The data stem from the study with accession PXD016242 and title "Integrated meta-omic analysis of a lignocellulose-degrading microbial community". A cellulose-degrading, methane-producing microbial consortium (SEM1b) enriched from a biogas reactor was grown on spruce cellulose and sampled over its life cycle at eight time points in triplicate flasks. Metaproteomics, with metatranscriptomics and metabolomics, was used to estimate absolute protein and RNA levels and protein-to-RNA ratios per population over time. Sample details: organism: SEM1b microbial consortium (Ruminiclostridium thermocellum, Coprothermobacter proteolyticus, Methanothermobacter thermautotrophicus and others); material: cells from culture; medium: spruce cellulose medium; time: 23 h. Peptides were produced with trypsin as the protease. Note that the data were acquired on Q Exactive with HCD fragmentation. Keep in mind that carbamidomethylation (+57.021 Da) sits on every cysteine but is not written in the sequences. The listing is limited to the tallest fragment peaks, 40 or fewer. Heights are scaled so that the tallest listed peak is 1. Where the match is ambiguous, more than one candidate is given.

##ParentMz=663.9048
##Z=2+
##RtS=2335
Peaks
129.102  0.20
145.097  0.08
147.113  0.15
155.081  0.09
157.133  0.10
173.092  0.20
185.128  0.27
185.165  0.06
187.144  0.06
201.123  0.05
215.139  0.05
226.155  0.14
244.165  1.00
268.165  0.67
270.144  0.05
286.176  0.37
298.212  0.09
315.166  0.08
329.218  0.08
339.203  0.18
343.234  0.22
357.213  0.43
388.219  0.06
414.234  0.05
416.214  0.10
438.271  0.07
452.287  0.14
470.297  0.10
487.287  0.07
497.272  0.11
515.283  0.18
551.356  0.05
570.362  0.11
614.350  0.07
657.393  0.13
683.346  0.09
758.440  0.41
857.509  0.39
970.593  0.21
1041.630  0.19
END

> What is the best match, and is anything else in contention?
ATIAIVTSGGIVPK (confident)

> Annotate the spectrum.
y1-18 = 129.102; a2 = 145.097; y1 = 147.113; b2-18 = 155.081; internal IA-28 = 157.133; b2 = 173.092; internal IA = 185.128; internal TI-28 = 187.144; internal VT = 201.123; internal TI = 215.139; y2-18 = 226.155; y2 = 244.165; b3-18 = 268.165; b3 = 286.176; internal IAI = 298.212; internal SGGI = 315.166; a4 = 329.218; b4-18 = 339.203; y3 = 343.234; b4 = 357.213; b5-18 = 452.287; b5 = 470.297; b6-18 = 551.356; y6 = 570.362; y7 = 657.393; y8 = 758.440; y9 = 857.509; y10 = 970.593; y11 = 1041.630

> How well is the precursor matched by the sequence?
Taking 663.9032 as the calculated m/z, the error equals +2.4 ppm.

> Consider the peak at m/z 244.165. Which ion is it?
At m/z 244.165: y2, corresponding to the last 2 residues (PK), charge 1+.

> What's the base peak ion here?
The ion observed at m/z 244.165 is y2. It represents the last 2 residues (PK), charge 1+.